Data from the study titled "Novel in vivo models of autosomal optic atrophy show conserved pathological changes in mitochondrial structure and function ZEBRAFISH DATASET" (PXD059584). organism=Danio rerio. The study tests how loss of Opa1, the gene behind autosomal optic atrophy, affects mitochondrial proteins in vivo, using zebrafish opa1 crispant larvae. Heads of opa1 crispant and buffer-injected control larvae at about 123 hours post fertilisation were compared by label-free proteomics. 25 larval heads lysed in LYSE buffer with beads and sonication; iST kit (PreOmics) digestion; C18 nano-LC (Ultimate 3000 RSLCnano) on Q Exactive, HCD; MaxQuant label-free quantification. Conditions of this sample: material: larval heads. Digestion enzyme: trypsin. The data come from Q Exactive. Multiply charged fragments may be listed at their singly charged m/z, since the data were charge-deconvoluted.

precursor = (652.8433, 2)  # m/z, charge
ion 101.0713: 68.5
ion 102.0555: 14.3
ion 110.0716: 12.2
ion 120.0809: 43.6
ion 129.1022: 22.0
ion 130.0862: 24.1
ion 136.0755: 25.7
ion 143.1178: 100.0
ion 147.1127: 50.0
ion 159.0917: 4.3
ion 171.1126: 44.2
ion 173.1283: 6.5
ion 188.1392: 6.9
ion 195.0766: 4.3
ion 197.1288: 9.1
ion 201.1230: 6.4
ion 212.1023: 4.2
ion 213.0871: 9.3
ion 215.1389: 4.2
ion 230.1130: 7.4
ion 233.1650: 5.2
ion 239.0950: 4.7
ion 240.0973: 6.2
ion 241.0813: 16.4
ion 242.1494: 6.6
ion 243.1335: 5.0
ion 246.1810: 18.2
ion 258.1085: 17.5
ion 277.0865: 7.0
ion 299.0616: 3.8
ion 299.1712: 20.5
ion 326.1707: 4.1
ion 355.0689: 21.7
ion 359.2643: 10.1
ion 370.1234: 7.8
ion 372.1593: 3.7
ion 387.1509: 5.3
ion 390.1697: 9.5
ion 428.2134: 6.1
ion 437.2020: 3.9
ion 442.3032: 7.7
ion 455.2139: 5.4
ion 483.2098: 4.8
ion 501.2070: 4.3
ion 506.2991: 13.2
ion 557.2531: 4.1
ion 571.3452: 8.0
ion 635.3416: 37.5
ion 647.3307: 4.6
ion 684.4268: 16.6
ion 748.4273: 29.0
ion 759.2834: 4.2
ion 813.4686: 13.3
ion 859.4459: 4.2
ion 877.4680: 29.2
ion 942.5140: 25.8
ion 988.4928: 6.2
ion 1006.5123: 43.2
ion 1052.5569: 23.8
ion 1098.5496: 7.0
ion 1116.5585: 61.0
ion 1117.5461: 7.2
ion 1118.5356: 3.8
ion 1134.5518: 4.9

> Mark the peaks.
{"y1": 147.1127, "y2": 246.1810, "y3": 359.2643, "y4": 506.2991, "y5": 635.3416, "y6": 748.4273, "y7": 877.4680, "y8": 1006.5123, "b2": 171.1126, "b3": 299.1712, "b4": 428.2134, "b5": 557.2531, "y1-H2O": 129.1022, "y1-NH3": 130.0862, "y4-CH4SO": 442.3032, "y5-CH4SO": 571.3452, "y6-CH4SO": 684.4268, "y7-CH4SO": 813.4686, "y8-CH4SO": 942.5140, "y8-H2O": 988.4928, "y9-H2O": 1116.5585, "y9-NH3": 1117.5461, "a2": 143.1178, "int EI-CO": 215.1389, "int QE-CO": 230.1130, "int QE-H2O": 240.0973, "int LQ": 242.1494, "int EI": 243.1335, "int QE": 258.1085, "int EM[Oxidation]": 277.0865, "int IEM[Oxidation]-H2O": 372.1593, "int QEE": 387.1509, "int IEM[Oxidation]": 390.1697, "Q immonium": 101.0713, "E immonium": 102.0555}

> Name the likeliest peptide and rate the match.
GLQEEIEM[Oxidation]LVK, very high

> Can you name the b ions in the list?
b2, b3, b4 and b5.